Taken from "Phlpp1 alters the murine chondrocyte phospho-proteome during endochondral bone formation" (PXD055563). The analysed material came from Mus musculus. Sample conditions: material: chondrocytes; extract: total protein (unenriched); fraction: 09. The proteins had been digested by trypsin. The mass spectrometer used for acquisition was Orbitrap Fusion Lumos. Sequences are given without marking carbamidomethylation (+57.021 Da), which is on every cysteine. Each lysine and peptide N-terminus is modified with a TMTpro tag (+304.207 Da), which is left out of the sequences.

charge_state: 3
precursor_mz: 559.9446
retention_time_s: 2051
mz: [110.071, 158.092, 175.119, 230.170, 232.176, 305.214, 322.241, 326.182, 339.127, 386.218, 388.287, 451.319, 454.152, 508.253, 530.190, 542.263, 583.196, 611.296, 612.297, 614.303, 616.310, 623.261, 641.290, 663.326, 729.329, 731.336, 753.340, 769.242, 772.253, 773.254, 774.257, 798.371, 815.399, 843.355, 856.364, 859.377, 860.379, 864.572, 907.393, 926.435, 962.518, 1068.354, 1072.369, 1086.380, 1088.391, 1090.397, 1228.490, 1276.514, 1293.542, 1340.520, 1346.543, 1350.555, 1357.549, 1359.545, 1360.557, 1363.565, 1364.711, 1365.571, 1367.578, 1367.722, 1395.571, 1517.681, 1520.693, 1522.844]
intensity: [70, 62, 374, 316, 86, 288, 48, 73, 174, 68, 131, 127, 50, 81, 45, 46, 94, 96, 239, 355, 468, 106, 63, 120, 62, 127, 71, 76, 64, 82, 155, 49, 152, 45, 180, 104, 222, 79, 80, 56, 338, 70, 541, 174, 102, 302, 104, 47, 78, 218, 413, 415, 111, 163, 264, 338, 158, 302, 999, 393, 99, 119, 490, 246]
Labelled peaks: -
Plausible peptides: no confident match
Observed mass: 1676.812 Da